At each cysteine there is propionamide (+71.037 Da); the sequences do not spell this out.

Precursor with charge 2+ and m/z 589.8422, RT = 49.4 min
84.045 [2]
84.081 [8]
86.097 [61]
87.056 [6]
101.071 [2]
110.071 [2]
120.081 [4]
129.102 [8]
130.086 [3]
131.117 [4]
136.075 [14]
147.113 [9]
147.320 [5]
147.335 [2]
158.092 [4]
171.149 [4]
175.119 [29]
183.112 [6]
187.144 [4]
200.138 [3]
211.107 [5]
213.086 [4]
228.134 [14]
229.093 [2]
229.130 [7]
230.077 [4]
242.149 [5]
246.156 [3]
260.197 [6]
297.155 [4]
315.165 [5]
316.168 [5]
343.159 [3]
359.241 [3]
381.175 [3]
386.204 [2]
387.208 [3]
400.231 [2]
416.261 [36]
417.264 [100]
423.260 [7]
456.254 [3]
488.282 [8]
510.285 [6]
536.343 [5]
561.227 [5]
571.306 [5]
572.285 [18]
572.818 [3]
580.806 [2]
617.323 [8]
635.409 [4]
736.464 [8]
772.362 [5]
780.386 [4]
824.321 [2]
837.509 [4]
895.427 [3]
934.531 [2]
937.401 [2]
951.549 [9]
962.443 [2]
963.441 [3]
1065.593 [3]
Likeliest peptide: LNNTTVLYLK
Confidence: 0.99
Mods: none; Formula: C54H91N13O16; Theoretical neutral mass: 1177.6707 Da; Matched intensity: 35%; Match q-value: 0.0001; Observed mass: 1177.670 Da
Peak labels: [(84.08, "imm. K-17"), (86.10, "imm. L/I"), (87.06, "imm. N"), (129.10, "y1-18"), (130.09, "y1-17"), (136.08, "imm. Y"), (147.11, "y1"), (200.14, "a2"), (211.11, "b2-17"), (228.13, "b2"), (260.20, "y2"), (423.26, "y3"), (536.34, "y4"), (635.41, "y5"), (736.46, "y6"), (837.51, "y7"), (934.53, "y8-17"), (951.55, "y8"), (1065.59, "y9")]

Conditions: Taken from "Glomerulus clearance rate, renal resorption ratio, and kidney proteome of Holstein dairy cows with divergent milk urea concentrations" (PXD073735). Species sampled: Bos taurus. The sample: strain: German Holstein; material: kidney cortex and medulla; medium: total mixed ration, 15% crude protein. enzyme=trypsin. Mass spectrometer used: Q Exactive HF.